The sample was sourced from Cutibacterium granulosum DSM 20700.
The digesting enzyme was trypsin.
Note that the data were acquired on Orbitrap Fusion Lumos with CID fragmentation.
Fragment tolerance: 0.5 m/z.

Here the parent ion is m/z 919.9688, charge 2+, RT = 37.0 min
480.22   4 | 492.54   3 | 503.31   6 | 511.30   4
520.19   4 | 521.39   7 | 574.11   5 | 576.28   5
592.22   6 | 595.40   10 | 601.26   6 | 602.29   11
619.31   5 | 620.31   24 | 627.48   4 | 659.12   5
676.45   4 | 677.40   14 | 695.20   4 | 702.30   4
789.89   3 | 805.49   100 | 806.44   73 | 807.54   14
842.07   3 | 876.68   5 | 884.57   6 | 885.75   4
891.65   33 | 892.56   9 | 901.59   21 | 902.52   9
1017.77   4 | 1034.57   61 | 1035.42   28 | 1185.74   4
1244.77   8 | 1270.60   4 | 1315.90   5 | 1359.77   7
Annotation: 480.22 [b3], 595.40 [b4], 676.45 [b5-H2O], 677.40 [b5-NH3], 805.49 [y7], 901.59 [b7-H2O], 1017.77 [y9], 1034.57 [b8], 1035.42 [b8 iso1], 1185.74 [b10-NH3], 1244.77 [y11], 1359.77 [y12]
Sequences that fit:
1. WRHDVQPDPALTTFR: 90%
Modified residues: none
Molecular formula: C83H123N25O23
Theoretical neutral mass: 1837.9224 Da
Precursor mass error: +0.4 ppm
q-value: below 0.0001
Order taken from the database: W1-H3, V5-Q6, P7-D8, P9-R15